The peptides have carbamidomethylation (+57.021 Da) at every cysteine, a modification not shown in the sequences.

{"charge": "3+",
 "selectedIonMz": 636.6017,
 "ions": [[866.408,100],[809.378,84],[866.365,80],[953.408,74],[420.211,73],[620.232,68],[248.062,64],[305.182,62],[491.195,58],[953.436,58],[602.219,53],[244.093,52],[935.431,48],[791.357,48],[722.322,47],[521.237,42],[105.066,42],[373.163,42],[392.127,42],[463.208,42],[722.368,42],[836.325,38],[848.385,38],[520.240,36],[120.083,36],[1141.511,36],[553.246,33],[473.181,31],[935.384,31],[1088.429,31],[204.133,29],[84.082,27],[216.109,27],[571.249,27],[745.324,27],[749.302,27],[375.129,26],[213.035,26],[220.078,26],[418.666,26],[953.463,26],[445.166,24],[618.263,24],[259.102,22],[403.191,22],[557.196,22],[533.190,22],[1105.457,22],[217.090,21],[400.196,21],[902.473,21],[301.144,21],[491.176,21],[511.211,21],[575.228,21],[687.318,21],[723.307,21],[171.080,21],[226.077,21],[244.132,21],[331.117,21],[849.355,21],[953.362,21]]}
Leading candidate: SCSGVEFSTSGSSNTDTGK (99%)
Modified residues: only the fixed ones | Precursor error: -0.9 ppm | Protein: Non-selective voltage-gated ion channel VDAC2 (VDAC2, P45880) | Location: 46-64 | Species: Homo sapiens | Neutral mass: 1906.783 Da | Order not shown by the fragments: S1-G4, S8-T9, S10-G11, S13-T15, G18-K19
Peaks accounted for: 120.083 F immonium | 204.133 y2 | 220.078 a2 | 244.132 internal-SGV | 305.182 y3 | 392.127 b4 | 420.211 y4 | 473.181 b5-H2O | 491.195 b5 | 571.249 y12++ | 602.219 b6-H2O | 618.263 y6-NH3 | 620.232 b6 | 722.322 y7 | 749.302 b7-H2O | 791.357 y8-H2O | 809.378 y8 | 836.325 b8-H2O | 848.385 y9-H2O | 849.355 y9-NH3 | 953.408 y10 | 1141.511 y12

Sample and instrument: The sample was sourced from Homo sapiens. The digest was prepared with trypsin. Measured on TripleTOF 5600.